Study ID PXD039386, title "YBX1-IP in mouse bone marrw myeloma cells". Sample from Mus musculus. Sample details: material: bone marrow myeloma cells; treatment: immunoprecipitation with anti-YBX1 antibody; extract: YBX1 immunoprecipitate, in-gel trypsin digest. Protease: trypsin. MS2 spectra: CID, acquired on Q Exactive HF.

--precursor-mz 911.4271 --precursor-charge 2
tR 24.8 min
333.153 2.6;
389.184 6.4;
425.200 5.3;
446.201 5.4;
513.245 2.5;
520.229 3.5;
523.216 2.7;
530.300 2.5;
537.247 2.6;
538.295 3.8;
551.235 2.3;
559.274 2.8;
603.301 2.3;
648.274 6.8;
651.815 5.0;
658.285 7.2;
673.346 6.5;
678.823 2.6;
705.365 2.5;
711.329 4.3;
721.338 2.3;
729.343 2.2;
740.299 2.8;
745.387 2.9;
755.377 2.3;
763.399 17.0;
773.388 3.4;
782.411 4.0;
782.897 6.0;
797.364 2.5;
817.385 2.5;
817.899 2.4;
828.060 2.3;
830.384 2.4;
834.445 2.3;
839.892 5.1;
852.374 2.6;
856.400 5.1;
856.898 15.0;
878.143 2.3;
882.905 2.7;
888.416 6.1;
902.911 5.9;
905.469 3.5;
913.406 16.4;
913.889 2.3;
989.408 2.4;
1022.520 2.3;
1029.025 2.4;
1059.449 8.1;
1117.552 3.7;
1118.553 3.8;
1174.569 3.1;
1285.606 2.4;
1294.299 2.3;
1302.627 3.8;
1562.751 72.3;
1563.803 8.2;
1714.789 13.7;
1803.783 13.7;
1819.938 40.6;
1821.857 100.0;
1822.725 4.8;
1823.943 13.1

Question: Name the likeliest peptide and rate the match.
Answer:
#1 [Carbamidomethyl]-MAPYQGPDAAPGALDYK (90%)

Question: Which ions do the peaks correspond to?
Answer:
1562.751,y15
763.399,y7
1059.449,b10
658.285,internal PYQGPD
648.274,b5
902.911,prec-NH3^2
446.201,internal PYQG
425.200,y3
651.815,y13^2
1118.553,y11 iso1
538.295,y4
1302.627,y13
1117.552,y11
905.469,y9
520.229,b4
1174.569,y12
745.387,y7-H2O
559.274,y11^2
817.385,y16^2
1285.606,y13-NH3
834.445,y8

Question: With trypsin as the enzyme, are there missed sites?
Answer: No missed cleavages.

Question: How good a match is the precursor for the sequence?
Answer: The error is -0.4 ppm, given a calculated m/z of 911.4274.

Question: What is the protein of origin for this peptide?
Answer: Alpha-actinin-4 (Actn4, P57780), residues 884 to 900.